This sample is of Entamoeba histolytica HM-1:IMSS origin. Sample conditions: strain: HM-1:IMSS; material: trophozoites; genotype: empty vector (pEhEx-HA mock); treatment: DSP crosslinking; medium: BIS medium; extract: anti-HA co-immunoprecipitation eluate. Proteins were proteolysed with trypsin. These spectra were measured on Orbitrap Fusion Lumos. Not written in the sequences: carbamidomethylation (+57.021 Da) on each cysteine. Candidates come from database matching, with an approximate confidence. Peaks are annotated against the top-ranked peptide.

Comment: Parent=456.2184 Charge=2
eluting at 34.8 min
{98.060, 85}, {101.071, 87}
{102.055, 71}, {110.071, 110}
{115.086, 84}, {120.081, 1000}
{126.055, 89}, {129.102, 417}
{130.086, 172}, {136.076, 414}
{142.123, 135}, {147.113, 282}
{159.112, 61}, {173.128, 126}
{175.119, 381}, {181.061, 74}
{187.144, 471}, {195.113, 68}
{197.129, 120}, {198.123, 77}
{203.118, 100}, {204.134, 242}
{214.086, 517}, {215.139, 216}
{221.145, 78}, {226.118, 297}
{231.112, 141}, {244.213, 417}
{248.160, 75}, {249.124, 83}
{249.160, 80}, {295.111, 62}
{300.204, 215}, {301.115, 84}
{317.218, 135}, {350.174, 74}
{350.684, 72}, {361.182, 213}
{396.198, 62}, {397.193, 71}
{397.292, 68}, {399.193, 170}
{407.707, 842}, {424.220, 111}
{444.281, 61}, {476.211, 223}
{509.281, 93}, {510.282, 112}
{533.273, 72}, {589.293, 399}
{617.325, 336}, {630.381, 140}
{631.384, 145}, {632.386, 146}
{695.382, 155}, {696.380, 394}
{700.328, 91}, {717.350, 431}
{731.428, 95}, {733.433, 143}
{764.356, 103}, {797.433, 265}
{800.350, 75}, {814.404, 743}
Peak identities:
immonium F 120.081
y1-H2O 129.102
y1-NH3 130.086
y1 147.113
y2 204.134
b2-CH4SO 231.112
b2 295.111
y3 317.218
p-CH4SO++ 424.220
y6 617.325
y7 764.356
Plausible peptides:
1. FM[Oxidation]ANDLGK (prob. 0.99)
Calculated mass: 910.4219 Da
Mass error: +0.4 ppm
Matched intensity: 23%
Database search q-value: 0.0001
Neutral mass: 910.422 Da
Residues the ladder does not order: A3-D5